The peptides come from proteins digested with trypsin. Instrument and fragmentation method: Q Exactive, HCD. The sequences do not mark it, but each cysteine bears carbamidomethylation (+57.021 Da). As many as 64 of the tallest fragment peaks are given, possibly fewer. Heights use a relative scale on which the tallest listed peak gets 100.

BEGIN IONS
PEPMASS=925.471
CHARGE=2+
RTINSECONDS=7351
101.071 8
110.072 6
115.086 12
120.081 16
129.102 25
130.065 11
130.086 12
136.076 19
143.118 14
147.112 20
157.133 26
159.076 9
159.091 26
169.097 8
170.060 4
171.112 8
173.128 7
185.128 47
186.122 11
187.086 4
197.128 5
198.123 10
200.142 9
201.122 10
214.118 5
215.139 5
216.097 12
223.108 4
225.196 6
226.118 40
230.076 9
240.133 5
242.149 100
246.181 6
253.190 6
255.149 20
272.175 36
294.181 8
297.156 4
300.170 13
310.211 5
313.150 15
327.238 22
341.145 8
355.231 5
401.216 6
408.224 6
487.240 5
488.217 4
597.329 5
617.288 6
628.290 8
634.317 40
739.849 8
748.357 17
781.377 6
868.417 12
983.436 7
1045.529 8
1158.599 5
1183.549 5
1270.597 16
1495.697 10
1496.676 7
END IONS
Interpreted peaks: 147.112 = y1 | 294.181 = y2 | 408.224 = y3 | 634.317 = y5 | 781.377 = y6 | 868.417 = y7 | 983.436 = y8 | 1183.549 = y10 | 1270.597 = y11 | 1495.697 = y13 | 748.357 = y13^2 | 185.128 = b2 | 242.149 = b3 | 355.231 = b4 | 129.102 = y1-H2O | 130.086 = y1-NH3 | 617.288 = y5-NH3 | 739.849 = y13-NH3^2 | 157.133 = a2 | 327.238 = a4 | 143.118 = internal LG-CO | 171.112 = internal LG | 173.128 = internal SL-CO | 198.123 = internal PQ-CO | 201.122 = internal SL | 216.097 = internal QS | 226.118 = internal PQ | 313.150 = internal PQS | 341.145 = internal PEN | 628.290 = internal PQSSLD | 101.071 = immonium Q | 120.081 = immonium F
Candidate: ALGLPQSSLDSFPENFK 99%
Elemental formula: C84H128N20O27
Theoretical neutral mass: 1848.9258 Da
Neutral mass: 1848.927 Da